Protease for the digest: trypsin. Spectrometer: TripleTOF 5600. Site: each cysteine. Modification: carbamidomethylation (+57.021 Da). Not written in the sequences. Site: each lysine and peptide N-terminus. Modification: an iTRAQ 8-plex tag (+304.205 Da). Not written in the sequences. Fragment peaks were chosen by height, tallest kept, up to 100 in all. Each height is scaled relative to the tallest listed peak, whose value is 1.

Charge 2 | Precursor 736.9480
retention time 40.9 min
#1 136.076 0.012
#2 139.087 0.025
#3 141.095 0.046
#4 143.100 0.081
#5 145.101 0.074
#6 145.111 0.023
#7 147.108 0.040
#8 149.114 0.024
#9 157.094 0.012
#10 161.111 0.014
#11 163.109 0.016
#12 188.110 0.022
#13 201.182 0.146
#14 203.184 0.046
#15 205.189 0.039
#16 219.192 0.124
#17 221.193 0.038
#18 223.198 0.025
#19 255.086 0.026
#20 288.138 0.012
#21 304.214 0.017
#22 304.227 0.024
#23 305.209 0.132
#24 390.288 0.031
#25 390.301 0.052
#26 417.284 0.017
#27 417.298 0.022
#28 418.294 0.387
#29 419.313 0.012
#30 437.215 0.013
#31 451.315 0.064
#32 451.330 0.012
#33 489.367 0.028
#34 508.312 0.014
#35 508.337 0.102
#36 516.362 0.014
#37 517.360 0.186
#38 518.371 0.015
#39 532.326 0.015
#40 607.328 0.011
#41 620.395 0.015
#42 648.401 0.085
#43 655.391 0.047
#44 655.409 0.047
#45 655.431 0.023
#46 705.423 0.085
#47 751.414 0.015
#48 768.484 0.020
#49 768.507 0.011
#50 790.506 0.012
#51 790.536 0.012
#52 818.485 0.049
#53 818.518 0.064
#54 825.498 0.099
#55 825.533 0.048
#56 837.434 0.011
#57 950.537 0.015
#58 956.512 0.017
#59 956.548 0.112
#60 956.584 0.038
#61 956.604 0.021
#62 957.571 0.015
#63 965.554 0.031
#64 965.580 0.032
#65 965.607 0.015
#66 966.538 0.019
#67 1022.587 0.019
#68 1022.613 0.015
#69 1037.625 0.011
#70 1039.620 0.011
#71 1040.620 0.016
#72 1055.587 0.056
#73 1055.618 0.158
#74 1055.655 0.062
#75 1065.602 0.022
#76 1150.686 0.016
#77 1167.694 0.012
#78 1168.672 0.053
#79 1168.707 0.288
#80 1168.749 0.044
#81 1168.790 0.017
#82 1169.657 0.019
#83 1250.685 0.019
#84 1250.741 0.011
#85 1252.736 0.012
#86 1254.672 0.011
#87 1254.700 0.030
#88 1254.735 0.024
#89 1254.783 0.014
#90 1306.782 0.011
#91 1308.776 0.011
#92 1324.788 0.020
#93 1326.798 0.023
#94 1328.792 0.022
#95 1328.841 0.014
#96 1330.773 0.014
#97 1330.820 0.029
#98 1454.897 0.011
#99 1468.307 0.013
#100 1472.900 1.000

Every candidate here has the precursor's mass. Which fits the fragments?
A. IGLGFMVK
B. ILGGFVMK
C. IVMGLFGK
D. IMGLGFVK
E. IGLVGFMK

C

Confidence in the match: 99%
Assignments:
* 1472.900 = parent
* 418.294 = b1
* 517.360 = b2
* 1055.618 = y7
* 305.209 = whole tag
* 956.548 = y6
* 508.337 = y2
* 825.498 = y5
* 648.401 = b3
* 705.423 = b4
* 818.518 = b5
* 451.315 = y1
* 390.301 = a1
* 655.409 = y3
* 965.580 = b6
* 489.367 = a2
* 768.484 = y4
* 1022.613 = b7
* 288.138 = int(VMG)
* 790.506 = a5